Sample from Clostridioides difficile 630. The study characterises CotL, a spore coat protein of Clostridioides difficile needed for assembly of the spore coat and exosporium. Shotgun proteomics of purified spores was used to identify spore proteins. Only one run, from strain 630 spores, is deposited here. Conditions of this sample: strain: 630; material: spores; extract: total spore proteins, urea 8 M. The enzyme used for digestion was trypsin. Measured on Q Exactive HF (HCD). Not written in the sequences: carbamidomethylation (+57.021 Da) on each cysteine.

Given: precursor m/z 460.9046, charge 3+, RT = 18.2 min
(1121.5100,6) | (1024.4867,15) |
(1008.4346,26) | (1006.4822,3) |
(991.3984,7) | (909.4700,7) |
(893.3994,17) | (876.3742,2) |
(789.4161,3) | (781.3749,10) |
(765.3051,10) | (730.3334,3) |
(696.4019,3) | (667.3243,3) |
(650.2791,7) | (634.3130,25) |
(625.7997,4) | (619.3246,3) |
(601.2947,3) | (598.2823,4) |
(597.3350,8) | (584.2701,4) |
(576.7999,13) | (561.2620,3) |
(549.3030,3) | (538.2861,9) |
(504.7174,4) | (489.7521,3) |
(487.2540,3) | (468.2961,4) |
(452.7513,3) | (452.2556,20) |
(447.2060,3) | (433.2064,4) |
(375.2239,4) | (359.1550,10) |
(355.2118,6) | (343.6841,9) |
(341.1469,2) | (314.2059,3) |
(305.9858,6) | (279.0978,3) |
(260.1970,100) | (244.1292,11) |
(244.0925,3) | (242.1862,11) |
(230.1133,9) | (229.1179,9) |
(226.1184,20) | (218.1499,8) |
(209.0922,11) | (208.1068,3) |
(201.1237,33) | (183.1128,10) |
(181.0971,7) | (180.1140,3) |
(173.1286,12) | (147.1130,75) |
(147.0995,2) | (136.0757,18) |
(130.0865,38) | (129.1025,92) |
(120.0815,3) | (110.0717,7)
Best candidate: IDKDKNEYDIK [confident]
Modifications: none
Intensity explained: 66%
Backbone bonds with an ion: 10 of 10
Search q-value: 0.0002
Source protein: Peptidase propeptide and ypeb domain protein (CD630_16220, Q186H8)
Protein positions: 180-190
Organism: Clostridioides difficile
Matched peaks:
(1121.5100,6) b9 | (1024.4867,15) y8 |
(1008.4346,26) unassigned | (1006.4822,3) b8 |
(991.3984,7) unassigned | (909.4700,7) y7 |
(893.3994,17) unassigned | (876.3742,2) unassigned |
(789.4161,3) unassigned | (781.3749,10) y6 |
(765.3051,10) unassigned | (730.3334,3) unassigned |
(696.4019,3) unassigned | (667.3243,3) y5 |
(650.2791,7) unassigned | (634.3130,25) y10++ |
(625.7997,4) y10-NH3++ | (619.3246,3) unassigned |
(601.2947,3) unassigned | (598.2823,4) unassigned |
(597.3350,8) unassigned | (584.2701,4) unassigned |
(576.7999,13) y9++ | (561.2620,3) b9++ |
(549.3030,3) unassigned | (538.2861,9) y4 |
(504.7174,4) unassigned | (489.7521,3) unassigned |
(487.2540,3) int. DKDK | (468.2961,4) unassigned |
(452.7513,3) unassigned | (452.2556,20) unassigned |
(447.2060,3) unassigned | (433.2064,4) unassigned |
(375.2239,4) y3 | (359.1550,10) int. DKD |
(355.2118,6) unassigned | (343.6841,9) unassigned |
(341.1469,2) unassigned | (314.2059,3) unassigned |
(305.9858,6) unassigned | (279.0978,3) int. YD |
(260.1970,100) y2 | (244.1292,11) int. DK |
(244.0925,3) int. NE | (242.1862,11) y2-H2O |
(230.1133,9) unassigned | (229.1179,9) b2 |
(226.1184,20) unassigned | (218.1499,8) unassigned |
(209.0922,11) unassigned | (208.1068,3) unassigned |
(201.1237,33) a2 | (183.1128,10) unassigned |
(181.0971,7) unassigned | (180.1140,3) unassigned |
(173.1286,12) unassigned | (147.1130,75) y1 |
(147.0995,2) unassigned | (136.0757,18) Y immonium |
(130.0865,38) y1-NH3 | (129.1025,92) y1-H2O |
(120.0815,3) unassigned | (110.0717,7) unassigned